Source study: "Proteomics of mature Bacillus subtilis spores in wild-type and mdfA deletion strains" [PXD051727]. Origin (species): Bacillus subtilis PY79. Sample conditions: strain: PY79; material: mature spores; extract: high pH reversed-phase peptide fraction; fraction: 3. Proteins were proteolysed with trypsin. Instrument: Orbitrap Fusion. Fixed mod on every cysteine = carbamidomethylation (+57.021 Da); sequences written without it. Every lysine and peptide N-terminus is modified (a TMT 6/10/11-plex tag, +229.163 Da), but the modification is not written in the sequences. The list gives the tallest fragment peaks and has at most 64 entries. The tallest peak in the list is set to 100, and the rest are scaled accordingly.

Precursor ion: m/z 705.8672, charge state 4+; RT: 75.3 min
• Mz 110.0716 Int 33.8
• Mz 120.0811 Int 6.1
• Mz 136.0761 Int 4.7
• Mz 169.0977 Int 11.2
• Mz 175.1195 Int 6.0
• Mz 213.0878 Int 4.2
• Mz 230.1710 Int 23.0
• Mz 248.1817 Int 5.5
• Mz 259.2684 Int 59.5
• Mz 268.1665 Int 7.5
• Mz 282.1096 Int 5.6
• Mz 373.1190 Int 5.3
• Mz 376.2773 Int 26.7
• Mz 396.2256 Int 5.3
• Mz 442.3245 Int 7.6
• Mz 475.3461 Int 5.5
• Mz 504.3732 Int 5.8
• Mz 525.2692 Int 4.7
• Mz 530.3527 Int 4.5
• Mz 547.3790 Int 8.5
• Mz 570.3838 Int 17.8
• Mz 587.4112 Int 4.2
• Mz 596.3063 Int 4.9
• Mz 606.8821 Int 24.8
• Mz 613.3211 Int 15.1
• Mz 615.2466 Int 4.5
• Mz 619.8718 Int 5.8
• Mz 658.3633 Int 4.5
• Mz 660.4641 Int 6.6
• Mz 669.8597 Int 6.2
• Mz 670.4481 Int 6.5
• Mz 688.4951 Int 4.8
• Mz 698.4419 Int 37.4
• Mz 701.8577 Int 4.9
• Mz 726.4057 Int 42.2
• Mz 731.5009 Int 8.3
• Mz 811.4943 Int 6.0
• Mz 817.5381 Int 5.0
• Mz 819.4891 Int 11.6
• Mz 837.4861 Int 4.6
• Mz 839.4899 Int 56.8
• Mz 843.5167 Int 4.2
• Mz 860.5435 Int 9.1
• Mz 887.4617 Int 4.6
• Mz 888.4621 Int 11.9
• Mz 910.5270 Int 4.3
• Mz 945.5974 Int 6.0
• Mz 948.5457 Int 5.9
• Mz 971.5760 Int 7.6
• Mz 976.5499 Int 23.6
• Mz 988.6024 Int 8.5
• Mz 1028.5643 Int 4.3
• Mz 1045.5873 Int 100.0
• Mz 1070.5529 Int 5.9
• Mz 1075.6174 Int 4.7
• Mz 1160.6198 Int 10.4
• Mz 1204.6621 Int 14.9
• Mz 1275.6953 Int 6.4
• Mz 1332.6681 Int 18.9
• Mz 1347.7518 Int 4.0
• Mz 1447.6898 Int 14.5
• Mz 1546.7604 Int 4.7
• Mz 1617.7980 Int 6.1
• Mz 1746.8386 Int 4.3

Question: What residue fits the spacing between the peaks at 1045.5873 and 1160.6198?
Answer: That is a gap of 115.0325, so it matches aspartate (D) (residue mass 115.0269).

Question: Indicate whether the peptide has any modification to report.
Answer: Nope.

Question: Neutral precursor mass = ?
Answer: (m/z − 1.00728) × 4 = 2819.440 Da.

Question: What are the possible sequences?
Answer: {"YYGLLHVEAVNGDDPESAKER": "confident"}

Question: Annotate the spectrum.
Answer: 175.12 = y1, 819.49 = y5, 1045.59 = y7, 1160.62 = y8, 1332.67 = y10, 613.32 = b3, 726.41 = b4, 839.49 = b5, 976.55 = b6, 1075.62 = b7, 1204.66 = b8, 1275.70 = b9, 1028.56 = y7-NH3, 811.49 = a5, 213.09 = internal DP, 110.07 = imm H, 136.08 = imm Y, 230.17 = cleaved tag

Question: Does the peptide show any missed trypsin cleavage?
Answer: 1 found, after K19.

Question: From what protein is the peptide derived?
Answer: Transcription termination factor Rho (rho, Q03222), residues 112 to 132.